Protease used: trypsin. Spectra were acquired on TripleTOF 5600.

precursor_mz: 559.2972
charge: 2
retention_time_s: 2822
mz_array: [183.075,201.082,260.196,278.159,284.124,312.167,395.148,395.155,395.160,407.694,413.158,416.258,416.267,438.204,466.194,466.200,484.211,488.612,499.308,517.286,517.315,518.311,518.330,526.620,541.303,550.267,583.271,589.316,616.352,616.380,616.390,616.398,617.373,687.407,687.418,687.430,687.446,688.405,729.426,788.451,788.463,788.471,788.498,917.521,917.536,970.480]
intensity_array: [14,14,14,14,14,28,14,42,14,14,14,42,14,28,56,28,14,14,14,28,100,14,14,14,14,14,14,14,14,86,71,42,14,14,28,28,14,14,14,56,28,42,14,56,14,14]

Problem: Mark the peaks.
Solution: {"y(4)+": 517.315, "y(5)+": 616.380, "y(8)+": 917.521, "y(3)+": 416.258, "y(6)+": 687.418, "y(7)+": 788.463, "b(2)-H2O+": 183.075, "b(5)-H2O+": 484.211, "y(4)-H2O+": 499.308, "b(6)-H2O+": 583.271}

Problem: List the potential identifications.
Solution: EAETAVTQLR (99%)

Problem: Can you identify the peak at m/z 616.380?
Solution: m/z 616.380 = y(5)+; the last 5 residues (VTQLR), charge 1+.